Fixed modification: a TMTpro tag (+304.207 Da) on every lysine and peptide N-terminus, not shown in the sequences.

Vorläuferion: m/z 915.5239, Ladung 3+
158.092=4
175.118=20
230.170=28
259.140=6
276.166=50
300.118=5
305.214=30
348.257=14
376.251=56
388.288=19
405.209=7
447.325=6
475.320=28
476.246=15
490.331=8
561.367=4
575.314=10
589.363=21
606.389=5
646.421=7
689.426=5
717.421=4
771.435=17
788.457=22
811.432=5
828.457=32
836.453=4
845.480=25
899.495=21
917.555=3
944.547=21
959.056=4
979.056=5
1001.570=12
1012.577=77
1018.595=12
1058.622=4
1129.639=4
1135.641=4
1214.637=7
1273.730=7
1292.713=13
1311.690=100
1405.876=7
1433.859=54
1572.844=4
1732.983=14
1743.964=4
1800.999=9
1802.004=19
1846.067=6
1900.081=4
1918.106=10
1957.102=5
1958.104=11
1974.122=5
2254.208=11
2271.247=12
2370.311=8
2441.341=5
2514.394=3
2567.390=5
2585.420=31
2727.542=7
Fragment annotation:
  1311.690 y13
  1012.577 y10
  376.251 b1
  1433.859 b9
  276.166 y2
  828.457 y8
  305.214 tag ion
  475.320 b2
  845.480 b6
  788.457 b5
  944.547 b7
  899.495 y9
  589.363 b3
  175.118 y1
  1802.004 y15 iso1
  771.435 y7
  476.246 y4
  1732.983 b12
  348.257 a1
  1001.570 b8
  575.314 y5
  1800.999 y15
  490.331 int. GK
  1214.637 y12
  1405.876 a9
  405.209 y3
  646.421 int. GVGK
  1846.067 b13
  259.140 y2-NH3
  447.325 a2
  300.118 int. PSD
  1974.122 b15
  1957.102 y17
  689.426 a4
  811.432 y8-NH3
  979.056 y17++
  959.056 b14++
  717.421 b4
  561.367 a3
  158.092 y1-NH3
  1900.081 y16
What it could be:
#1 AVNQAGVGKPSDLAGPVVAETR 0.99
Molecular formula: C107[13C]14H204N30[15N]4O37; Monoisotopic mass: 2743.5478 Da; Precursor mass error: +0.8 ppm; Bonds covered: 19 of 21; From protein: Myomesin-1 (Myom1, Q62234); Residues: 1099-1120; Protein's organism: Mus musculus; Observed mass: 2743.550 Da; Order taken from the database: S11-D12, P16-V17

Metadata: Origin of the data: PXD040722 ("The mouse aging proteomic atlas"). Organism: Mus musculus. The sample: strain: C57BL/6J; genotype: wild type; mixed in run: ages 6, 15, 24 and 30 months. Proteolytic enzyme: trypsin. Source instrument: Orbitrap Fusion Lumos.